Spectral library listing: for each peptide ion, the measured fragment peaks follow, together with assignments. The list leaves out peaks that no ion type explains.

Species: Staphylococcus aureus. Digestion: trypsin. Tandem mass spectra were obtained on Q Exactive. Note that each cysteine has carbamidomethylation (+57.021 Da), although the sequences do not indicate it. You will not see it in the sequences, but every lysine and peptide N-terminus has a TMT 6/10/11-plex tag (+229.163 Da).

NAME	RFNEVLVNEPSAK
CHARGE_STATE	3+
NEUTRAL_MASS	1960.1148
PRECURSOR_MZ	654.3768
peak_mz   abundance assignment
102.055   6         Imm-E
230.170   38        tag ion
244.093   4         int. NE
376.275   25        y1+
447.312   22        y2+
534.344   36        y3+
631.397   100       y4+
742.429   7         y5-H2O+
748.429   16        a4+
759.396   8         b4-NH3+
760.443   7         y5+
776.424   47        b4+
847.498   15        a5+
858.466   10        b5-NH3+
874.486   14        y6+
875.493   29        b5+
960.582   24        a6+
971.551   6         b6-NH3+
988.576   74        b6+
1059.650  14        a7+
1087.645  31        b7+
1173.696  5         a8+
1201.687  39        b8+
1302.736  17        a9+
1313.705  5         b9-NH3+
1330.730  18        b9+
$$$$
Assignment confidence: high

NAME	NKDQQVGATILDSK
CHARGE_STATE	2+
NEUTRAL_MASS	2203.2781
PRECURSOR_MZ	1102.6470
peak_mz   abundance assignment
230.170   52        tag ion
344.213   5         b1+
376.275   15        y1+
463.307   100       y2+
578.335   18        y3+
673.475   4         a2+
691.418   16        y4+
701.472   7         b2+
804.503   6         y5+
816.497   48        b3+
871.497   3         b12++
905.550   8         y6+
944.556   8         b4+
976.588   4         y7+
1033.609  16        y8+
1044.619  6         a5+
1072.615  20        b5+
1132.677  7         y9+
1143.691  5         a6+
1171.683  14        b6+
1228.705  6         b7+
1299.742  9         b8+
1371.774  5         y11-NH3+
1388.793  7         y11+
1400.789  9         b9+
1513.871  6         b10+
1741.984  12        b12+
$$$$
Assignment confidence: high

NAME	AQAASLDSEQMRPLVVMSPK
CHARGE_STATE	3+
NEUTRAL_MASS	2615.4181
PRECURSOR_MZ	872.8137
peak_mz   abundance assignment
230.170   100       tag ion
273.212   15        a1+
301.207   33        b1+
376.275   12        y1+
429.266   34        b2+
473.328   60        y2+
500.303   23        b3+
560.360   23        y3+
571.340   22        b4+
658.371   17        b5+
691.401   21        y4+
771.454   9         b6+
790.468   16        y5+
886.482   40        b7+
1099.674  22        y8+
1102.557  11        b9+
1514.873  12        y11+
1517.757  18        b12+
1730.951  42        y13+
2117.126  14        y17+
2188.166  11        y18+
$$$$
Assignment confidence: high

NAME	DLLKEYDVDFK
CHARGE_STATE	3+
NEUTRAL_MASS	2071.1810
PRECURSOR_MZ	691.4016
peak_mz   abundance assignment
230.170   82        tag ion
345.197   47        b1+
376.275   29        y1+
430.286   9         a2+
458.281   25        b2+
523.344   100       y2+
571.365   21        b3+
638.371   25        y3+
737.439   47        y4+
852.466   17        y5+
900.627   7         a4+
928.622   17        b4+
1015.529  17        y6+
1029.670  14        a5+
1057.665  30        b5+
1144.573  13        y7+
1192.733  11        a6+
1220.728  11        b6+
1335.755  99        b7+
1434.824  9         b8+
1501.831  9         y8+
1549.850  57        b9+
1614.913  9         y9+
1696.916  5         b10+
1727.997  17        y10+
$$$$
Assignment confidence: high

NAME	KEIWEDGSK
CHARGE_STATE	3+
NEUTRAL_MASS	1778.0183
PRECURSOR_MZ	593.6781
peak_mz   abundance assignment
159.092   10        Imm-W
230.170   100       tag ion
376.275   28        y1+
463.307   22        y2+
520.329   61        y3+
559.433   8         a1+
587.428   11        b1+
635.355   31        y4+
688.475   37        a2+
716.470   98        b2+
764.398   24        y5+
801.559   26        a3+
829.555   39        b3+
950.477   24        y6+
987.638   22        a4+
1015.634  19        b4+
1063.561  7         y7+
1144.676  21        b5+
1259.703  45        b6+
$$$$
Assignment confidence: high